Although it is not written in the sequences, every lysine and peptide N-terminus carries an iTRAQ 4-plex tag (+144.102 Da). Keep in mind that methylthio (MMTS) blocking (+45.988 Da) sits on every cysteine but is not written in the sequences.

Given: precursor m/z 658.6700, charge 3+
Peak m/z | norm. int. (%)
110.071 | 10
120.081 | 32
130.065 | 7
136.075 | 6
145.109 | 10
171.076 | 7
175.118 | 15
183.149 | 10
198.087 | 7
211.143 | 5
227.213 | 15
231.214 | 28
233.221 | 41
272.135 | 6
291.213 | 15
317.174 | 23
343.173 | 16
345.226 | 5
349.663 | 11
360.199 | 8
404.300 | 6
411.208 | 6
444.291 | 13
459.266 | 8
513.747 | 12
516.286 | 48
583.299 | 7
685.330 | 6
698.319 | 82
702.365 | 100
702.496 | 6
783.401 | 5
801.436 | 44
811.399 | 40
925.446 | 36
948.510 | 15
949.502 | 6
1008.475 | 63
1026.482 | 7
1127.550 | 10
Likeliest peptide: HETADINTFVWGVANR
Chance of being right: 99%
Other candidates: n/a
Chemical formula: C85[13C]3H132N25[15N]O26
Intensity explained: 73%
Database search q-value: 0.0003
Neutral mass: 1972.988 Da
Explained peaks: 110.071 = imm. H; 120.081 = imm. F; 145.109 = tag ion; 175.118 = y1+; 272.135 = y2-NH3+; 343.173 = y3-NH3+; 349.663 = b5++; 360.199 = y3+; 411.208 = b2+; 459.266 = y4+; 513.747 = b8++; 516.286 = y5+; 583.299 = b4+; 685.330 = y6-NH3+; 698.319 = b5+; 702.365 = y6+; 801.436 = y7+; 811.399 = b6+; 925.446 = b7+; 948.510 = y8+; 1008.475 = b8-H2O+; 1026.482 = b8+

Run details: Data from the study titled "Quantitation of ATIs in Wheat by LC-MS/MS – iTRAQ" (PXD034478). The study covers Triticum aestivum and Triticum turgidum subsp. durum. Experimental condition: material: wholemeal flour (grain); extract: total extractable protein (50% 1-propanol, Tris-HCl, DTT), tryptic peptides; itraq mix: control cultivar (114, 116) and ATI-silenced line (115, 117). Peptides were produced with trypsin as the protease. Mass spectrometer used: Q Exactive HF.